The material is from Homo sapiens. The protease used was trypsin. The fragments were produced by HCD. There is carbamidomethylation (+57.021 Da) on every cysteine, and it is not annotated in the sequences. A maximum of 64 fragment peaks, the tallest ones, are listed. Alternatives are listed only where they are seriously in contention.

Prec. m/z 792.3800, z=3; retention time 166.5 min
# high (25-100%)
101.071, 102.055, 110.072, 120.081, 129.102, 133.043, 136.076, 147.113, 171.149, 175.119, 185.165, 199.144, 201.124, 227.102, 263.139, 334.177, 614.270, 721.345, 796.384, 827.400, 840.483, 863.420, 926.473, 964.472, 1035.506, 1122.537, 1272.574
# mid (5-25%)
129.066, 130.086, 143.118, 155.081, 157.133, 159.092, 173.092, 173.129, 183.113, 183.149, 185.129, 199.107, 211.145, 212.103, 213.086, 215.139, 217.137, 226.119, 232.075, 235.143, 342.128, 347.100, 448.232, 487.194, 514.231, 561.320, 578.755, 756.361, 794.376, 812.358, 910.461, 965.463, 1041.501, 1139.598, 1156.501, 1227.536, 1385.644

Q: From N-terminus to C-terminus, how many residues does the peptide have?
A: Residues: 22.

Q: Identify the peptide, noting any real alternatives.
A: GAGRLPEDCAEALATAACLCLR
Estimated probability: 0.99

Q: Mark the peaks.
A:
101.071: a2
102.055: E immonium
129.066: b2
133.043: C(cam) immonium
175.119: y1
342.128: int. PED
347.100: int. DCA
448.232: y3
514.231: b10 2+
561.320: y4
578.755: b11 2+
614.270: b12 2+
721.345: y5
796.384: b8
863.420: y7
964.472: y8
1035.506: y9
1156.501: b11
1227.536: b12